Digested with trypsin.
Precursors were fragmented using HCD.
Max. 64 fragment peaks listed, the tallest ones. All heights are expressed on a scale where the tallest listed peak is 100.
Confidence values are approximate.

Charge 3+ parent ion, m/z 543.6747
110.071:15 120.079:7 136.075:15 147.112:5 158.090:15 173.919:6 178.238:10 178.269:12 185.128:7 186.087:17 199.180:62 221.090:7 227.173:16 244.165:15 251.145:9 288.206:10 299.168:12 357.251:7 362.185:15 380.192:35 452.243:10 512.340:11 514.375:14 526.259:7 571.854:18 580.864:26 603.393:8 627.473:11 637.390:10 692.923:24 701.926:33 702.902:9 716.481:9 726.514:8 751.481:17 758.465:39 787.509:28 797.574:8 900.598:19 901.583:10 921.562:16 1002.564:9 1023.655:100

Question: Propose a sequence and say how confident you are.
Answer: LIEIHPEAVIILIR
Conf.: 99%

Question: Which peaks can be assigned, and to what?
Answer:
imm H: 110.071
y1-NH3: 158.090
a2: 199.180
b2: 227.173
y2: 288.206
internal EIH-H2O: 362.185
internal EIH: 380.192
b8 2+: 452.243
y9 2+: 512.340
y4: 514.375
y10-H2O 2+: 571.854
y10 2+: 580.864
y12-H2O 2+: 692.923
y12 2+: 701.926
y6: 726.514
y13 2+: 758.465
y7: 797.574
b9: 1002.564
y9: 1023.655

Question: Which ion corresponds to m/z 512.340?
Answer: m/z 512.340 corresponds to y9 2+, i.e. the last 9 residues (PEAVIILIR), charge 2+.